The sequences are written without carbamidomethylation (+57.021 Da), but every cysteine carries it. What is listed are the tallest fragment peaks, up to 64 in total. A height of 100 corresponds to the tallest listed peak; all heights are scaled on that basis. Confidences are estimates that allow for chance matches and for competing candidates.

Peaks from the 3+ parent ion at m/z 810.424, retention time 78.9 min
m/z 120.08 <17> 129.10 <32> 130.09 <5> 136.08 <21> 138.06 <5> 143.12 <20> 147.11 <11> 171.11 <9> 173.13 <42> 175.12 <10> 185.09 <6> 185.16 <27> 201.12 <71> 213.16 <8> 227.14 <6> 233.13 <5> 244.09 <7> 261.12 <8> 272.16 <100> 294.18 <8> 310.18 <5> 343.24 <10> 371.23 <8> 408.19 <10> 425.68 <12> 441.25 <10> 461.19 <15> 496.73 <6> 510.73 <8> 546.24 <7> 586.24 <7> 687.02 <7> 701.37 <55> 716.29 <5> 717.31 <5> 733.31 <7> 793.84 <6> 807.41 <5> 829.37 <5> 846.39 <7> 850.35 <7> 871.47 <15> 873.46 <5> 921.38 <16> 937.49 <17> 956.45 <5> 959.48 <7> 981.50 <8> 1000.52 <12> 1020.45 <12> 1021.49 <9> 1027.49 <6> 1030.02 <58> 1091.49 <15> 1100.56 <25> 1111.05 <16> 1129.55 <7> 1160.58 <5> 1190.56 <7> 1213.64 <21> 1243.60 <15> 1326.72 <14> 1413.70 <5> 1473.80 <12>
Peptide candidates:
1) SLAVPSESNAFLLYKPSMGVYR, probability 0.99
Formula: C111H173N27O32S | Theoretical neutral mass: 2428.2461 Da | Bonds covered: 11 of 21 | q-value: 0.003 | From protein: Pentraxin family member (LOC127373085, A0A8C4HUZ1) | Residues the ladder does not order: S1-L2, S6-E7, S8-A10, K15-Y21
Interpreted peaks: 120.08 immonium F, 136.08 immonium Y, 143.12 int(AV-CO), 171.11 int(AV), 173.13 a2, 175.12 y1, 185.09 int(PS), 201.12 b2, 272.16 b3, 343.24 a4, 371.23 b4, 586.24 int(PSESNA), 873.46 y15 2+, 937.49 y8, 959.48 b18-H2O 2+, 981.50 y17 2+, 1030.02 y18 2+, 1100.56 y9, 1213.64 y10, 1326.72 y11, 1473.80 y12

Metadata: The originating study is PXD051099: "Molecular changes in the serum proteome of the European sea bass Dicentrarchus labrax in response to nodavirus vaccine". The origin of the sample is Dicentrarchus labrax. Conditions of this sample: material: blood serum. Enzyme: trypsin. MS instrument: Orbitrap Exploris 480.